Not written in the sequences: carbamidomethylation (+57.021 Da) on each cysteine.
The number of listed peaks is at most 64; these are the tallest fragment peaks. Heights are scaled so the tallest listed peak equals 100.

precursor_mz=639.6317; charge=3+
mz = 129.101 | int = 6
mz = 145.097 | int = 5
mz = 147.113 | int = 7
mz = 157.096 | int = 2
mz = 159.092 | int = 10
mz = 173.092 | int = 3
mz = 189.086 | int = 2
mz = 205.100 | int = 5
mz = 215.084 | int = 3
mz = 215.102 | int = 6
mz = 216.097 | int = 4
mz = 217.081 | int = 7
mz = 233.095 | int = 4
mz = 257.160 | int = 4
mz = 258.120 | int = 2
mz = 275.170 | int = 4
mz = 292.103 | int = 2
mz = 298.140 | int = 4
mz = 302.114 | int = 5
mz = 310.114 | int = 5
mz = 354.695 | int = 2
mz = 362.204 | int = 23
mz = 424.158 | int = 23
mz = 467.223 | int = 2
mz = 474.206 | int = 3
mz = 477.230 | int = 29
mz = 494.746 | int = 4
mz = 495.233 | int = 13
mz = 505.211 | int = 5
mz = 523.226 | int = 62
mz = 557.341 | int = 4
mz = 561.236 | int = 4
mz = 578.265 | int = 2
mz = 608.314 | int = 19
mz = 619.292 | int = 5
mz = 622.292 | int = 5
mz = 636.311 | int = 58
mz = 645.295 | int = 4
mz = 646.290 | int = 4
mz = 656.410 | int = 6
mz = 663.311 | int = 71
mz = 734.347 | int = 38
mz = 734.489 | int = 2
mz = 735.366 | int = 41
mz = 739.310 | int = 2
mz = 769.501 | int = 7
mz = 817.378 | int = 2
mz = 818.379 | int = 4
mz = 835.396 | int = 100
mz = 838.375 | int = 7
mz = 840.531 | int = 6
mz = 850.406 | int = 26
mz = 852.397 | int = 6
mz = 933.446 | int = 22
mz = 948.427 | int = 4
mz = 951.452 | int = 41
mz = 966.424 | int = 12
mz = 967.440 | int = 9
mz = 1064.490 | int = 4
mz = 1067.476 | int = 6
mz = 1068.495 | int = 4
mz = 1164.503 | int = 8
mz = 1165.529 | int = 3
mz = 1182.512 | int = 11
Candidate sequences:
1. GDHNVIVDTMTAWDSQK: 99%
Modified residues: none
Calculated monoisotopic mass: 1915.8734 Da
Error: -0.1 ppm
Share of listed intensity explained: 82%
Cleavages seen: 14 of 16
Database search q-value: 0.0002
Species: Trichoplusia ni
Neutral mass: 1915.873 Da
Peaks accounted for: y1-H2O at 129.101 | y1 at 147.113 | imm. W at 159.092 | y3-NH3++ at 173.092 | int. DT-CO at 189.086 | int. TM-CO at 205.100 | int. TM-H2O at 215.084 | int. VD at 215.102 | int. SQ at 216.097 | int. DT at 217.081 | int. TM at 233.095 | y2-H2O at 257.160 | y2 at 275.170 | b3-H2O at 292.103 | int. WD at 302.114 | b3 at 310.114 | y3 at 362.204 | b4 at 424.158 | b9-H2O++ at 467.223 | y4 at 477.230 | a5 at 495.233 | b5-H2O at 505.211 | b5 at 523.226 | a6 at 608.314 | b6 at 636.311 | y5-H2O at 645.295 | y5-NH3 at 646.290 | y5 at 663.311 | y6 at 734.347 | y7-H2O at 817.378 | y7 at 835.396 | b8 at 850.406 | b9-H2O at 933.446 | y8-H2O at 948.427 | b9 at 951.452 | b10-H2O at 1064.490 | y9 at 1067.476 | y10-H2O at 1164.503 | b11-H2O at 1165.529 | y10 at 1182.512

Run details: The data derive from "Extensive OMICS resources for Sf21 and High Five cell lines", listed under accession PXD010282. The study's record names Spodoptera frugiperda and Trichoplusia ni. Recorded for this sample: strain: High Five; material: cells; extract: tryptic peptides, high pH reversed-phase prefractionated; method: MaxQuant Andromeda peak list, HCD FTMS. enzyme=trypsin. Multiply charged fragments may be listed at their singly charged m/z, since the data were charge-deconvoluted.